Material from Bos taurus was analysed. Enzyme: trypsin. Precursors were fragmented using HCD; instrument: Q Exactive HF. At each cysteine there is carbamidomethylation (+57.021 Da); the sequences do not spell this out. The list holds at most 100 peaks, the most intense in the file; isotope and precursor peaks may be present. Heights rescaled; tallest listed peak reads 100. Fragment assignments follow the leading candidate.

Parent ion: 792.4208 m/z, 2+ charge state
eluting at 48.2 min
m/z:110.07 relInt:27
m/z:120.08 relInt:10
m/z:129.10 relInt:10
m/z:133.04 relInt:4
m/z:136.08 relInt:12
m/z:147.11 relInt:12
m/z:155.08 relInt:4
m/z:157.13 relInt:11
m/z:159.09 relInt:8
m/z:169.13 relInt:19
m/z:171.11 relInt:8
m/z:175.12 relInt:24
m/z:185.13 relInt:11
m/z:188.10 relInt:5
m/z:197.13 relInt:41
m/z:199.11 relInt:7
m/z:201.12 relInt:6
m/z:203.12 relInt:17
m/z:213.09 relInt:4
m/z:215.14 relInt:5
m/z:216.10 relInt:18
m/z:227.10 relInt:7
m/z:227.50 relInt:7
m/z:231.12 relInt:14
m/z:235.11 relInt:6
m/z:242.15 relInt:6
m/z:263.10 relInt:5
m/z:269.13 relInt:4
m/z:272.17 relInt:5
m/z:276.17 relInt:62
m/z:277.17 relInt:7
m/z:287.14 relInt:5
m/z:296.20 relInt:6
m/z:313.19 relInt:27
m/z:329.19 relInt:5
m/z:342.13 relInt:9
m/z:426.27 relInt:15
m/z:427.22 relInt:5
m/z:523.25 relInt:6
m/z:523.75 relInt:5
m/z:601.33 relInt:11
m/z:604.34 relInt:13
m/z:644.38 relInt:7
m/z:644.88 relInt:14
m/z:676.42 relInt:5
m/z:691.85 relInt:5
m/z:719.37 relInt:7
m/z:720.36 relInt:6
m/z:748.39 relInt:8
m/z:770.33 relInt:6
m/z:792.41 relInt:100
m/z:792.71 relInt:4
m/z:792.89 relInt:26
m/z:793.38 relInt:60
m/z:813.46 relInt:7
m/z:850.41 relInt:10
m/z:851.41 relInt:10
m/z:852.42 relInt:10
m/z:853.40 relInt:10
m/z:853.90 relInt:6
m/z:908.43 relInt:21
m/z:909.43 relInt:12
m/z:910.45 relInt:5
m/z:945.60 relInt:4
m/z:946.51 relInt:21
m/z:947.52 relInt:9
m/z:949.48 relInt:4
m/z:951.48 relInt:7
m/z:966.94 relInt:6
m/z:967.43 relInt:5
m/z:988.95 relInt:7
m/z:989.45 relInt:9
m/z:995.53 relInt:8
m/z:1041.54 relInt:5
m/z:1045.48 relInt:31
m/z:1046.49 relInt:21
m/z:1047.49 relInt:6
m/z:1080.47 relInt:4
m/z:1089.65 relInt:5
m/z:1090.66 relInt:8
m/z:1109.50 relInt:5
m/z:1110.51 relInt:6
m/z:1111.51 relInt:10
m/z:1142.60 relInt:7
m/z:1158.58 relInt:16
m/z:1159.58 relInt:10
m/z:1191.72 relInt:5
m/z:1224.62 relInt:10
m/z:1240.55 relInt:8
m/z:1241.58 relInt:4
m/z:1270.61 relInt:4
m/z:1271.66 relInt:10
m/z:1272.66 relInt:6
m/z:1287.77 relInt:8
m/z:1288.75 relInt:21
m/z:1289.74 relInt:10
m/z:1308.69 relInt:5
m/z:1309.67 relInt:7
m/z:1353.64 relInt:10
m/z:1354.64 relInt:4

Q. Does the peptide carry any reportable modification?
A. Nope.

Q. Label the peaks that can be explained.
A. 175.12: y1 +R, 276.17: y2 +T, 601.33: y5 +PLD, 748.39: y6 +F, 908.43: y7 +C, 1045.48: y8 +H, 523.25: y8 2+, 1158.58: y9 +L, 1271.66: y10 +L, 185.13: b2 +AL, 313.19: b3 +Q, 426.27: b4 +L, 676.42: b6 +LH, 1308.69: b11, 691.85: y11-NH3 2+, 157.13: a2, 427.22: internal PLDT, 110.07: imm(H), 120.08: imm(F), 133.04: imm(C(cam)), 277.17: y2 M+1, 523.75: y8 2+ M+1, 909.43: y7 M+1, 1046.49: y8 M+1, 1047.49: y8 M+2, 1159.58: y9 M+1, 1272.66: y10 M+1

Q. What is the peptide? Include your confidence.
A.
* ALQLLHCFPLDTR (confidence 0.99)

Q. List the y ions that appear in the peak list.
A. y1, y2, y5, y6, y7, y8, y9 and y10.

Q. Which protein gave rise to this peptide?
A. Ubiquitin-like modifier-activating enzyme 6 (UBA6, A4FV03), residues 715 to 727.

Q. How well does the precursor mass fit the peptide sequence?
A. The calculated m/z comes out at 792.4218, for an error of -1.2 ppm.

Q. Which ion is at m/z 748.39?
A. Ion: y6. m/z: 748.39. Corresponds to the last 6 residues (FPLDTR), charge 1+.